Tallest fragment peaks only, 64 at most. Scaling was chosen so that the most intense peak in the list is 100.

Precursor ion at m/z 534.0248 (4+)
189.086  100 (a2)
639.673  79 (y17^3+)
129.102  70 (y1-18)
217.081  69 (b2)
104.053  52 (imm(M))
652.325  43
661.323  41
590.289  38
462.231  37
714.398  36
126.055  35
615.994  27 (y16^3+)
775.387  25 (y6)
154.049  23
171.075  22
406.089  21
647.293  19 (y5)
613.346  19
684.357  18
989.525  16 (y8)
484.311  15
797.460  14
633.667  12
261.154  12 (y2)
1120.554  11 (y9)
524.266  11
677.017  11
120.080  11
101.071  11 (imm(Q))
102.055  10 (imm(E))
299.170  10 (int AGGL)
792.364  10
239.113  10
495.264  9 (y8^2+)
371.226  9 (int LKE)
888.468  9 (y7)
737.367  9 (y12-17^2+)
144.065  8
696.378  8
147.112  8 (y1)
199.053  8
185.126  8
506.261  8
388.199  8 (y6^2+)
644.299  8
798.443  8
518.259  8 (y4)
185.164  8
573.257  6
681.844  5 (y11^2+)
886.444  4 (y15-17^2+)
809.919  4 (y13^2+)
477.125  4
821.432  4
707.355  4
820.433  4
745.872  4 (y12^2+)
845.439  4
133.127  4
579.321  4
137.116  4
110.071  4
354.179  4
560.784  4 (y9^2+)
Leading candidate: SEAGGLKQEIMTLKEEQNK, 0.99
Molecular formula: C89H153N25O33S | Mass error: -3.9 ppm | Intensity explained: 52% | Backbone bonds with an ion: 13 of 18 | Protein: Centromere protein F (CENPF, P49454) | Protein positions: 1123-1141 | Species: Homo sapiens | Measured neutral mass: 2132.070 Da | Residues the ladder does not order: S1-E2, G4-L6, E9-I10, E16-Q17

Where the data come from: Source organism: Homo sapiens. Sample details: extract: whole proteome; method: triplex SILAC (light/medium/heavy), basic reversed-phase fractionation, Q Exactive; silac mix: light lenalidomide 1 uM, medium lenalidomide 10 uM, heavy DMSO; fraction: 19. The digest was prepared with trypsin. Fragmentation type: HCD.